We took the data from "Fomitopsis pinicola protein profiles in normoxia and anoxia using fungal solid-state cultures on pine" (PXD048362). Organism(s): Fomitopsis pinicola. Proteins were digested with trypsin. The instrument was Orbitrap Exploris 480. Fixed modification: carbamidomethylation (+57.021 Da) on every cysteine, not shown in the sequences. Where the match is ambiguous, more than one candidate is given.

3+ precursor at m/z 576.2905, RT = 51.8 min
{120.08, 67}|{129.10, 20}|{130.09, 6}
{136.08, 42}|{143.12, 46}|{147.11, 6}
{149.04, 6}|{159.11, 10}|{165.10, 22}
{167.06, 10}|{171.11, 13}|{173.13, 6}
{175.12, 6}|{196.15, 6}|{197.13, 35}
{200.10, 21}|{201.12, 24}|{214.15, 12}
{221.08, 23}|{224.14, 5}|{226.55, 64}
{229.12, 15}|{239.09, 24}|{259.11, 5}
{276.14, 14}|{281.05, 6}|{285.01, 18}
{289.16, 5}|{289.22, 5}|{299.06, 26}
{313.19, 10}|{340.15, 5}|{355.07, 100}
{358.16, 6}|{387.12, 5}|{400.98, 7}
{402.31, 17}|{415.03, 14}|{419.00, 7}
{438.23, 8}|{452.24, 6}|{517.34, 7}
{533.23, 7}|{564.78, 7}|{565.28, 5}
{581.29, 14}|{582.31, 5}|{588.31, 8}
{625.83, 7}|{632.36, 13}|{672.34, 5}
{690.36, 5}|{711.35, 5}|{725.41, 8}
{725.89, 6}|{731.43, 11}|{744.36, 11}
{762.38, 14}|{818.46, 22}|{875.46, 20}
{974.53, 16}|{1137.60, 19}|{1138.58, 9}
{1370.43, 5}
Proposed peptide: QIDLEYM(+15.99)SVDDLK(+14.02)K [90%]
Mods: oxidation on M7 and methylation on K13 | Theoretical neutral mass: 1725.8495 Da | Mass error: +0.1 ppm | Intensity explained: 23% | Bond coverage: 9 of 13 | Observed mass: 1725.850 Da | Residues whose order the peaks leave open: Q1-E5
Fragment assignments:
{120.08, 67} <none>|{129.10, 20} <y1-H2O>|{130.09, 6} <y1-NH3>
{136.08, 42} <immonium Y>|{143.12, 46} <none>|{147.11, 6} <y1>
{149.04, 6} <none>|{159.11, 10} <none>|{165.10, 22} <none>
{167.06, 10} <none>|{171.11, 13} <none>|{173.13, 6} <none>
{175.12, 6} <none>|{196.15, 6} <none>|{197.13, 35} <none>
{200.10, 21} <none>|{201.12, 24} <none>|{214.15, 12} <a2>
{221.08, 23} <none>|{224.14, 5} <b2-H2O>|{226.55, 64} <none>
{229.12, 15} <none>|{239.09, 24} <none>|{259.11, 5} <none>
{276.14, 14} <none>|{281.05, 6} <none>|{285.01, 18} <none>
{289.16, 5} <none>|{289.22, 5} <y2>|{299.06, 26} <none>
{313.19, 10} <none>|{340.15, 5} <b3-NH3>|{355.07, 100} <none>
{358.16, 6} <none>|{387.12, 5} <none>|{400.98, 7} <none>
{402.31, 17} <y3>|{415.03, 14} <none>|{419.00, 7} <none>
{438.23, 8} <none>|{452.24, 6} <b4-H2O>|{517.34, 7} <y4>
{533.23, 7} <none>|{564.78, 7} <y9++>|{565.28, 5} <none>
{581.29, 14} <b5-H2O>|{582.31, 5} <none>|{588.31, 8} <none>
{625.83, 7} <none>|{632.36, 13} <y5>|{672.34, 5} <none>
{690.36, 5} <none>|{711.35, 5} <none>|{725.41, 8} <none>
{725.89, 6} <none>|{731.43, 11} <y6>|{744.36, 11} <b6-H2O>
{762.38, 14} <b6>|{818.46, 22} <y7>|{875.46, 20} <none>
{974.53, 16} <none>|{1137.60, 19} <none>|{1138.58, 9} <none>
{1370.43, 5} <none>